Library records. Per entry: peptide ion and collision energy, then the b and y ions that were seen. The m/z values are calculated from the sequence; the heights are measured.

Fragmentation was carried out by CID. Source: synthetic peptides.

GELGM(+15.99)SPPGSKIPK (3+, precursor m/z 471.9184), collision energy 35
147.113 1 y1
187.071 10 b2
243.176 1 y4²⁺
244.166 1 y2
286.692 1 y5²⁺
300.155 5 b3
315.203 1 y6²⁺
357.177 1 b4
357.250 1 y3
363.729 1 y7²⁺
412.255 4 y8²⁺
455.771 8 y9²⁺
485.345 1 y4
504.212 2 b5
529.253 5 b11²⁺
529.289 5 y10²⁺
557.800 37 y11²⁺
572.377 1 y5
585.795 1 b12²⁺
591.244 1 b6
614.342 100 y12²⁺
629.398 1 y6
634.321 2 b13²⁺
678.863 1 y13²⁺
688.297 1 b7
726.451 1 y7
823.504 1 y8

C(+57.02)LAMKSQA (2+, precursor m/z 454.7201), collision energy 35
217.124 1 y4²⁺
218.114 1 y2
274.122 32 b2
305.146 3 y3
318.163 2 y6²⁺
345.159 30 b3
346.167 6 b6²⁺
374.705 2 y7²⁺
410.196 39 b7²⁺
433.241 14 y4
476.200 6 b4
564.281 32 y5
604.295 3 b5
635.318 100 y6
691.327 3 b6
748.402 2 y7
819.385 2 b7

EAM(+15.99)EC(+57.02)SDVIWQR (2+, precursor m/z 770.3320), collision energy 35
303.178 13 y2
348.122 2 b3
452.238 1 y7²⁺
477.165 2 b4
489.257 100 y3
532.253 1 y8²⁺
596.774 1 y9²⁺
602.341 56 y4
637.196 4 b5
670.292 12 y10²⁺
701.409 10 y5
705.811 1 y11²⁺
724.228 3 b6
816.436 10 y6
839.255 3 b7
903.468 20 y7
938.323 17 b8
1051.407 30 b9
1063.499 16 y8
1192.542 12 y9
1237.486 7 b10
1339.577 1 y10
1365.545 6 b11
1410.614 1 y11

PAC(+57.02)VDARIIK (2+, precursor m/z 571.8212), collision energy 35
169.097 6 b2
260.197 11 y2
329.128 46 b3
358.227 3 y6²⁺
373.281 6 y3
385.684 39 b7²⁺
428.196 31 b4
442.226 96 b8²⁺
487.776 100 y8²⁺
498.768 34 b9²⁺
523.295 41 y9²⁺
529.382 16 y4
543.223 84 b5
600.419 95 y5
614.260 2 b6
715.446 83 y6
770.361 14 b7
814.515 56 y7
883.445 44 b8
974.545 60 y8
996.530 72 b9
1045.582 17 y9

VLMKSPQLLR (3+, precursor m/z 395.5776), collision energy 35
175.119 1 y1
201.147 1 y3²⁺
213.160 11 b2
236.651 1 b4²⁺
265.176 1 y4²⁺
280.167 1 b5²⁺
288.203 1 y2
313.703 1 y5²⁺
328.694 1 b6²⁺
344.200 1 b3
357.219 1 y6²⁺
401.287 1 y3
421.266 3 y7²⁺
449.265 1 b8²⁺
472.295 1 b4
486.787 100 y8²⁺
529.346 1 y4
543.329 9 y9²⁺
559.327 1 b5
626.398 1 y5
713.430 1 y6
784.439 1 b7
841.525 1 y7

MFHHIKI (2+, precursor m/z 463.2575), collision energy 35
132.102 1 y1
260.197 14 y2
277.121 2 b4²⁺
279.116 8 b2
324.203 26 y5²⁺
373.281 11 y3
397.710 100 b6²⁺
397.737 100 y6²⁺
416.175 17 b3
510.340 17 y4
553.234 14 b4
647.399 31 y5
666.318 35 b5
794.413 13 b6
794.467 13 y6

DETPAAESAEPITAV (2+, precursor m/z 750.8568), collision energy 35
245.077 1 b2
290.171 4 y3
346.124 6 b3
403.255 1 y4
443.177 1 b4
500.308 57 y5
514.214 4 b5
585.251 10 b6
629.350 26 y6
700.388 9 y7
714.294 97 b7
787.420 100 y8
801.326 7 b8
872.363 25 b9
916.462 15 y9
987.499 8 y10
1001.406 63 b10
1058.536 1 y11
1098.459 1 b11
1155.589 11 y12
1211.543 10 b12
1256.637 1 y13
1312.590 6 b13
1383.627 1 b14

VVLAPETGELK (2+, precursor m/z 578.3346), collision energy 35
199.144 19 b2
260.197 2 y2
274.158 1 y5²⁺
312.228 21 b3
383.265 32 b4
387.206 15 y7²⁺
389.239 2 y3
422.724 1 y8²⁺
446.261 2 y4
479.266 19 y9²⁺
528.800 3 y10²⁺
547.309 4 y5
609.361 2 b6
676.351 1 y6
710.408 1 b7
767.430 1 b8
773.404 100 y7
844.441 33 y8
896.472 3 b9
957.525 70 y9
1009.556 3 b10
1056.594 1 y10

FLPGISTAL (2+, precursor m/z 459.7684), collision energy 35
132.102 2 y1
203.139 7 y2
261.160 4 b2
304.187 4 y3
358.213 28 b3
391.219 69 y4
415.234 18 b4
504.303 1 y5
528.318 100 b5
561.324 2 y6
615.350 8 b6
658.377 4 y7
716.398 2 b7
771.461 1 y8
787.435 22 b8

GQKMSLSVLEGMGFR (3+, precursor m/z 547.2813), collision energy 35
175.119 4 y1
186.087 2 b2
284.139 2 y5²⁺
314.182 6 b3
322.187 12 y2
323.173 1 b6²⁺
348.660 4 y6²⁺
366.689 4 b7²⁺
379.209 34 y3
405.202 17 y7²⁺
416.223 18 b8²⁺
445.223 3 b4
454.737 5 y8²⁺
472.765 40 b9²⁺
498.253 10 y9²⁺
510.249 27 y4
532.255 23 b5
537.287 100 b10²⁺
565.797 18 b11²⁺
567.271 78 y5
598.311 3 y11²⁺
631.318 33 b12²⁺
645.339 8 b6
659.828 11 b13²⁺
663.831 4 y12²⁺
696.313 47 y6
727.878 12 y13²⁺
732.371 15 b7
733.363 18 b14²⁺
809.397 14 y7
831.439 17 b8
908.466 2 y8
944.523 2 b9
995.498 2 y9
1073.566 1 b10
1130.587 1 b11

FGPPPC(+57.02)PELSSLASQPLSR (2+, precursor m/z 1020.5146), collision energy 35
302.150 1 b3
375.235 1 y3
399.203 1 b4
472.288 5 y4
496.255 1 b5
523.285 1 y10²⁺
600.346 1 y5
644.349 1 y12²⁺
656.286 2 b6
687.378 3 y6
692.875 1 y13²⁺
753.339 1 b7
758.416 3 y7
772.891 1 y14²⁺
821.417 4 y15²⁺
869.943 11 y16²⁺
871.500 2 y8
882.381 1 b8
918.470 100 y17²⁺
946.980 4 y18²⁺
958.532 2 y9
995.466 2 b9
1045.564 3 y10
1082.498 1 b10
1158.648 2 y11
1169.530 1 b11
1282.614 1 b12
1287.690 1 y12
1353.651 2 b13
1384.743 9 y13
1440.683 1 b14
1544.774 1 y14
1568.741 4 b15
1641.827 3 y15
1665.794 1 b16
1738.879 3 y16
1778.878 1 b17
1835.932 1 y17
1865.910 1 b18
1892.953 1 y18

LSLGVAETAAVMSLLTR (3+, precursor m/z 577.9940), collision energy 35
175.119 4 y1
195.129 1 y3²⁺
201.123 18 b2
276.167 5 y2
295.187 6 y5²⁺
314.207 5 b3
360.707 22 y6²⁺
371.229 38 b4
389.251 67 y3
410.241 12 y7²⁺
470.297 51 b5
481.279 33 y9²⁺
502.335 46 y4
541.334 37 b6
589.367 71 y5
596.324 53 y11²⁺
631.842 24 y12²⁺
720.407 68 y6
766.429 100 y15²⁺
771.425 19 b8
809.945 17 y16²⁺
819.476 8 y7
842.462 16 b9
890.513 11 y8
913.499 47 b10
961.550 6 y9
1012.567 61 b11
1143.608 6 b12
1456.808 2 b15